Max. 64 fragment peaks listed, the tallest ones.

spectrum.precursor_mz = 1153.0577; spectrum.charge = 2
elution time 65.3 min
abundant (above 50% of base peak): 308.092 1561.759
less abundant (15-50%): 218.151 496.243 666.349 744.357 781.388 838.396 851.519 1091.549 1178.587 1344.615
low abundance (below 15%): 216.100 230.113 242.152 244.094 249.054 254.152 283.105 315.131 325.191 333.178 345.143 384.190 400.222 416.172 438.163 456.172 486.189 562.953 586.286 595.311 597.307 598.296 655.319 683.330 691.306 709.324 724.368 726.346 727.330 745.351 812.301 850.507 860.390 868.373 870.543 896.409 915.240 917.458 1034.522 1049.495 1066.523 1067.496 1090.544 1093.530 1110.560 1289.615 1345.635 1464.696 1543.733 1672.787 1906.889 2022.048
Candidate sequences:
1) ASIQTNEPGTQSGPVGDAVYDAK (prob. 99%)
Chemical formula: C97H153N27O38
Cleavages seen: 12 of 22
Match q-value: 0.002
Protein's organism: Ixodes scapularis
Residues the ladder does not order: A1-Q4, T5-E7, G9-Q11, P14-V15, G16-D17, A22-K23
Explained peaks:
216.10: TN internal
218.15: y2
230.11: QT internal
242.15: IQ internal
244.09: NE internal
254.15: b3-H2O
333.18: y3
345.14: TNE internal
384.19: PGTQ internal
400.22: b4
496.24: y4
595.31: y5
597.31: b6-H2O
666.35: y6
726.35: b7-H2O
727.33: b7-NH3
744.36: b7
781.39: y16++
838.40: y8
1034.52: y10
1091.55: y11
1178.59: y12
1289.62: y13-NH3
1464.70: y15
1561.76: y16
1672.79: y17-H2O

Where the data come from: Organisms in this study: Ixodes scapularis and Oryctolagus cuniculus. The study identifies proteins forming the inner core layer of Ixodes scapularis attachment cement, aiming to find targets whose disruption would prevent tick feeding. Cement was isolated by laser-capture microdissection from cryosections of rabbit skin biopsies at sites where adult female ticks had been attached for 6 h or 24 h, and proteins were identified by LC-MS/MS, with unfed tick mouthparts used for comparison. Conditions of this sample: extract: urea protein extract, trypsin digest. Proteins were cut into peptides with trypsin. Mass spectrometer: Q Exactive HF.